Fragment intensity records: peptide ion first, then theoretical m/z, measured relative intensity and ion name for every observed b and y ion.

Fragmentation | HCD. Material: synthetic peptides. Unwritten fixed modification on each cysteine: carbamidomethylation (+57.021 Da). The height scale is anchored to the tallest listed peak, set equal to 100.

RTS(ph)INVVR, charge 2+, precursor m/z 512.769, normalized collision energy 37
175.119	100	y1+
258.156	13	b2+
274.187	9	y2+
373.256	6	y3+
487.299	15	y4+
600.383	22	y5+
652.281	9	b5+
751.350	6	b6+
850.418	1	b7+

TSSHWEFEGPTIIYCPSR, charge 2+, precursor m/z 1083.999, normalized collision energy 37
175.119	9	y1+
359.204	22	y3+
413.178	63	b4+
519.234	10	y4+
599.257	38	b5+
682.298	34	y5+
728.300	44	b6+
795.382	31	y6+
875.368	11	b7+
1106.566	41	y9+
1163.588	100	y10+
1292.630	51	y11+
1439.699	63	y12+
1568.741	48	y13+
1754.821	29	y14+

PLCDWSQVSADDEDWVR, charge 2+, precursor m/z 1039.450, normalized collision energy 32
175.119	35	y1+
211.144	29	b2+
371.175	30	b3+
460.267	44	y3+
486.202	53	b4+
575.294	7	y4+
672.281	9	b5+
704.336	26	y5+
759.313	8	b6+
819.363	31	y6+
887.372	9	b7+
934.390	21	y7+
1005.427	26	y8+
1092.459	100	y9+
1191.528	48	y10+
1319.586	23	y11+
1406.618	67	y12+
1592.698	19	y13+
1707.724	10	y14+

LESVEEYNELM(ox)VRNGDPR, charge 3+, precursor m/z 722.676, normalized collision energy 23
175.119	4	y1+
243.134	33	b2+
272.172	100	y2+
330.166	13	b3+
429.234	2	b4+
558.277	4	b5+
658.822	8	y11++
687.320	6	b6+
740.354	17	y12++
804.875	21	y13++
869.397	48	y14++
918.931	12	y15++
947.928	38	b16++
962.447	69	y16++
1026.968	8	y17++

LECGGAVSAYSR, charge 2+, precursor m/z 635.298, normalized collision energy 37
175.119	25	y1+
243.134	31	b2+
262.151	12	y2+
403.165	4	b3+
425.214	27	y3+
496.251	25	y4+
514.235	2	y10++
583.283	85	y5+
682.352	55	y6+
753.389	22	y7+
810.410	42	y8+
867.432	99	y9+
1027.463	100	y10+
1156.505	10	y11+